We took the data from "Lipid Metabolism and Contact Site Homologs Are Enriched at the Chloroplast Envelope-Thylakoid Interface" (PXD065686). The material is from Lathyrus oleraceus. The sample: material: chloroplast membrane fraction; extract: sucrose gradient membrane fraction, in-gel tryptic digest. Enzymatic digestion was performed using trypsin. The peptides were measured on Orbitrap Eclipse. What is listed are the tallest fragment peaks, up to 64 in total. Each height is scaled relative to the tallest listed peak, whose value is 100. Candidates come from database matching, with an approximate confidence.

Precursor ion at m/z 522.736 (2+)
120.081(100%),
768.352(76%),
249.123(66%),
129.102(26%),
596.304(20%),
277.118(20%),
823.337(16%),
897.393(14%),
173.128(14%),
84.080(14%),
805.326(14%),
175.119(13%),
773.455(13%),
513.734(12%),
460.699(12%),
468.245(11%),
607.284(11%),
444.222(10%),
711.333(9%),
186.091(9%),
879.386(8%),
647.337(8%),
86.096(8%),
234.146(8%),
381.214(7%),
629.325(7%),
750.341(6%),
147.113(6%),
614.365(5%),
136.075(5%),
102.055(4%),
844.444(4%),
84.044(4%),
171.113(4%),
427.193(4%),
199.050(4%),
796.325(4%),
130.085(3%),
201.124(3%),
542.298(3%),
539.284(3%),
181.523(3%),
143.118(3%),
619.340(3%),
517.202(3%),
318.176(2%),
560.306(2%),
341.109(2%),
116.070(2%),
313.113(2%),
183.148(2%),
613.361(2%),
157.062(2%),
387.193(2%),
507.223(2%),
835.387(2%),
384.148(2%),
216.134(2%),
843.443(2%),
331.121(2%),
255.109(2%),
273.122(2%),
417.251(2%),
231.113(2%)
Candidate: FEGN(deam)GASFSK - 99%
Modified residues: deamidation on N4; Theoretical neutral mass: 1043.4560 Da; Matched intensity: 66%; Species: Pisum sativum; Neutral mass: 1043.457 Da; Order taken from the database: none
Ions assigned: immonium E-H2O 84.04, immonium K-NH3 84.08, immonium E 102.06, immonium F 120.08, y1-H2O 129.10, y1-NH3 130.09, y1 147.11, y2-H2O 216.13, y2 234.15, a2 249.12, b2 277.12, y3 381.21, y4 468.25, precursor-H2O++ 513.73, y5 539.28, y6 596.30, y7 711.33, y8-H2O 750.34, y8 768.35, y9-H2O 879.39, y9 897.39